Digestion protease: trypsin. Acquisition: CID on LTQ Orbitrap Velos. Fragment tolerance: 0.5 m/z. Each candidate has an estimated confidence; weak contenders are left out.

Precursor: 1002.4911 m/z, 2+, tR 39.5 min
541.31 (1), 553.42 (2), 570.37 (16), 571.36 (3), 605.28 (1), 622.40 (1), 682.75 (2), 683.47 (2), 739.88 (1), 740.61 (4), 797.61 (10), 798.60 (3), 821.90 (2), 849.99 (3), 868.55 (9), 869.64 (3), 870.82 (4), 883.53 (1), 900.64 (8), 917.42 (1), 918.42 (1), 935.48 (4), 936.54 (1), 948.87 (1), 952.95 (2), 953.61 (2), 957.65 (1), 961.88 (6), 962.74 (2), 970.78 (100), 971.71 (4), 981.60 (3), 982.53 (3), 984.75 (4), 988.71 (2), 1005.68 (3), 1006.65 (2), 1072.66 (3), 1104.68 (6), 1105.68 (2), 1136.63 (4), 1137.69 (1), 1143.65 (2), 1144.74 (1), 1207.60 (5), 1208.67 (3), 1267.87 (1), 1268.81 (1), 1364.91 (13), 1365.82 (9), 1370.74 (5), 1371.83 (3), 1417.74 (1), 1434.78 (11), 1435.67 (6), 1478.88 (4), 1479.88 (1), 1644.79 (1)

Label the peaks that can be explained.
y_5 (570.37), y_5 M+1 (571.36), b_6-H2O (622.40), y_6 (683.47), y_7 (740.61), y_8 (797.61), y_8 M+1 (798.60), y_16(2+) (849.99), y_9 (868.55), y_9 M+1 (869.64), y_17(2+) or b_8 (900.64), b_9-H2O (981.60), y_10-NH3 (988.71), y_10 (1005.68), y_10 M+1 (1006.65), y_11 (1104.68), y_11 M+1 (1105.68), b_10 (1136.63), b_10 M+1 (1137.69), b_11 (1207.60), b_11 M+1 (1208.67), y_13 (1364.91), y_13 M+1 (1365.82), b_14 (1434.78), b_14 M+1 (1435.67), y_14 (1478.88), y_14 M+1 (1479.88)

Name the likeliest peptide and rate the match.
GM[Oxidation]TGYNPYVHAGGIPLGQR [0.99]